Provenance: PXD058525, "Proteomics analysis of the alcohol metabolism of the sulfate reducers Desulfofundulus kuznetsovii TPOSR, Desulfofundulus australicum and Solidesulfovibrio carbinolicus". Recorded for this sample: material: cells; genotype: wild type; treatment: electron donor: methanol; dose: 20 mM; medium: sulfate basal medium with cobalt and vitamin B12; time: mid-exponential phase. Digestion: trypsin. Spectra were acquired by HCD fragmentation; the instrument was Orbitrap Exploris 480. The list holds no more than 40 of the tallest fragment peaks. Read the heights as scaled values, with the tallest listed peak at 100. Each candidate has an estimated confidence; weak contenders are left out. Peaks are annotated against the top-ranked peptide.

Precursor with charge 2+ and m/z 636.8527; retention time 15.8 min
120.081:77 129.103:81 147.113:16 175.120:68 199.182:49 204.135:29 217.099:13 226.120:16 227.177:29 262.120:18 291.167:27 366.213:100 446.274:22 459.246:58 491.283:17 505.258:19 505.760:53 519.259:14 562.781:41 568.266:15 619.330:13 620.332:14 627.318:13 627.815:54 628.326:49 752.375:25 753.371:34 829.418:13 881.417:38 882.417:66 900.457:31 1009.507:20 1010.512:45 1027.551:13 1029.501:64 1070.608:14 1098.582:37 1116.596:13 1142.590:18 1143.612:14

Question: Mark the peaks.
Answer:
  366.213 y6++
  175.120 y1
  1029.501 y9-NH3
  459.246 y8++
  505.760 b9-NH3++
  199.182 a2
  1010.512 b9-NH3
  1098.582 b10
  900.457 y8-NH3
  227.177 b2
  446.274 y4
  1142.590 y10-NH3
  829.418 y7-NH3
  1027.551 b9

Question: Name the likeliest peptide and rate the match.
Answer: ILEADRESLAR
Confidence: firm
Likely also present: FNKEMESLSGK, 2+, precursor 635.32. Ions: y1 147.113, y2 204.135, b2 262.120, y3 291.167, y5 491.283, b4 519.259, y6 620.332